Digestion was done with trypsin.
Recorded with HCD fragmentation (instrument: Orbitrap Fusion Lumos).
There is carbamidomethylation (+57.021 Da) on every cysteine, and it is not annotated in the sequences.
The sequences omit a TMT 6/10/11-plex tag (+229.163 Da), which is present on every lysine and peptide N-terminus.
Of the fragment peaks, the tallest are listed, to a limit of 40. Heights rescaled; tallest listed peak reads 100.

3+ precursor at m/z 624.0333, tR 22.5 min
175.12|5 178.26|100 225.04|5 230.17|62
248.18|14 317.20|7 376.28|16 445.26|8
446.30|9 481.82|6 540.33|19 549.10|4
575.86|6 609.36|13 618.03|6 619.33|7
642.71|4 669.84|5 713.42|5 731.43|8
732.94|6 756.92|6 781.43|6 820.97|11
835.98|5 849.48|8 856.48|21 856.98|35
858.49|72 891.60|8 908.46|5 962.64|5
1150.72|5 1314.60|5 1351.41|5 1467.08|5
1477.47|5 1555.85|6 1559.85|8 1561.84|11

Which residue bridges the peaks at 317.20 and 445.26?
The spacing of 128.06 matches glutamine (Q), whose residue mass is 128.06.

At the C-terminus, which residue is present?
Lysine, symbol K.

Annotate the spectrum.
tag ion	230.17
b1	317.20
y1	376.28
b2	445.26
y4++	446.30
y5++	481.82
y7++	575.86
precursor-H2O+++	618.03
b4	619.33
y10++	713.42
y4	891.60
b7	908.46
y5	962.64
y7	1150.72

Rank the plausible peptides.
1. SQSSTSTAGTKK - 99%